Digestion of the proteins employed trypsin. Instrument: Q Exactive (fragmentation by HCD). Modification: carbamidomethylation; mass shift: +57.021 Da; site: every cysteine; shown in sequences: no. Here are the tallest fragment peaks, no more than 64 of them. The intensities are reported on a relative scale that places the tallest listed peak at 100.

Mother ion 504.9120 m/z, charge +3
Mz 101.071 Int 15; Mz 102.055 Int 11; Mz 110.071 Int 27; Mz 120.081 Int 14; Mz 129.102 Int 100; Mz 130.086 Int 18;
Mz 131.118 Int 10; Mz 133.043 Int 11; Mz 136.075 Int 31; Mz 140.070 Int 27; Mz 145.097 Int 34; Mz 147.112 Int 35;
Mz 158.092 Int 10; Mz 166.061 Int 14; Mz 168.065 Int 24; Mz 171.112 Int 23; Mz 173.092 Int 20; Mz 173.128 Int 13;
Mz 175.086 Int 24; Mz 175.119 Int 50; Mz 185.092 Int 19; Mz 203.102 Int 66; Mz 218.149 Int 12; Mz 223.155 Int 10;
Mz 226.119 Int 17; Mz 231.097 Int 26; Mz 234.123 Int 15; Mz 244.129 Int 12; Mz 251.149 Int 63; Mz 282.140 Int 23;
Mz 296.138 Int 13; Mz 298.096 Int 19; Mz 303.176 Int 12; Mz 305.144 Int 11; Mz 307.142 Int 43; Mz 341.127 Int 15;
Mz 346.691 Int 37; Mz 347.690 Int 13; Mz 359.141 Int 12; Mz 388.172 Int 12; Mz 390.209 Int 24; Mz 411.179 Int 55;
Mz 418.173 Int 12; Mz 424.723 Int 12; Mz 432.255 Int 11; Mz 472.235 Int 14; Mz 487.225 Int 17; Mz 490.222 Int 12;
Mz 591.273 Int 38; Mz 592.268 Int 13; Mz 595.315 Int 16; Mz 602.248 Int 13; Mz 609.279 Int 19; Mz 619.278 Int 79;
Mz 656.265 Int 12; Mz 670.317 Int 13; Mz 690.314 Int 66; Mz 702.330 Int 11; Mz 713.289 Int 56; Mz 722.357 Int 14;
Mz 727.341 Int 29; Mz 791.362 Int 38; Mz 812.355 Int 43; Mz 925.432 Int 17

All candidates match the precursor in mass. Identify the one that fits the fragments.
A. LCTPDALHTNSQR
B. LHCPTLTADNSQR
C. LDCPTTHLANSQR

It's B: LHCPTLTADNSQR. b and y ions matched in the spectrum: 3 for A, 11 for B and 3 for C.

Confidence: 99%
Ion assignments:
- y1, 175.119
- y2, 303.176
- y3, 390.209
- y5, 619.278
- y6, 690.314
- y7, 791.362
- b2, 251.149
- b3, 411.179
- b5, 609.279
- b5++, 305.144
- b6, 722.357
- y1-NH3, 158.092
- y4-NH3, 487.225
- y5-NH3, 602.248
- b4-H2O, 490.222
- b5-H2O, 591.273
- b5-H2O++, 296.138
- a2, 223.155
- imm Q, 101.071
- imm H, 110.071
- imm C(cam), 133.043